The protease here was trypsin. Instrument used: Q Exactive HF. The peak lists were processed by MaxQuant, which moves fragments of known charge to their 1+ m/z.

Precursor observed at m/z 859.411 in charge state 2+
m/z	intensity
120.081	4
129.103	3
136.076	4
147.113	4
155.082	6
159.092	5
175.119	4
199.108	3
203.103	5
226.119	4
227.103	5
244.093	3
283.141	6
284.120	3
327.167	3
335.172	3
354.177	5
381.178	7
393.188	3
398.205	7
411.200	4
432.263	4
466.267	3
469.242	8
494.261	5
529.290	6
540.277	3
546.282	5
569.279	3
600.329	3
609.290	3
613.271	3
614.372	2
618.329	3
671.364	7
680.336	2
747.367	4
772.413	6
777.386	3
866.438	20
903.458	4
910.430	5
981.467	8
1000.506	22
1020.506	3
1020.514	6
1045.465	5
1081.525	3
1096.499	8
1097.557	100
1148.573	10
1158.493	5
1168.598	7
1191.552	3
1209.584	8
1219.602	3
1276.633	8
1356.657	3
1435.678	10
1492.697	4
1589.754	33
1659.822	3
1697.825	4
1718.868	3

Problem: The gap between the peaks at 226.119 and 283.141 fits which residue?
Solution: The gap equals 57.022 and corresponds to glycine (G), which has a residue mass of 57.021.

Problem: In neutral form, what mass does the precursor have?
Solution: In daltons, 1716.807, from (m/z − 1.00728) × 2.

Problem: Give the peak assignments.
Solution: y1+ = 147.11 | y3+ = 432.26 | y5+ = 618.33 | y6+ = 747.37 | y7+ = 910.43 | y8+ = 981.47 | y9+ = 1096.50 | y10+ = 1209.58 | y12+ = 1435.68 | y13+ = 1492.70 | y14+ = 1589.75 | b3+ = 226.12 | b4+ = 283.14 | y1-H2O+ = 129.10 | internal PGPE = 381.18 | internal PGPEI = 494.26 | internal PGPEID = 609.29 | immonium Y = 136.08 | immonium W = 159.09

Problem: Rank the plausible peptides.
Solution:
1. GAPGPEIDAYEADWVK (0.99)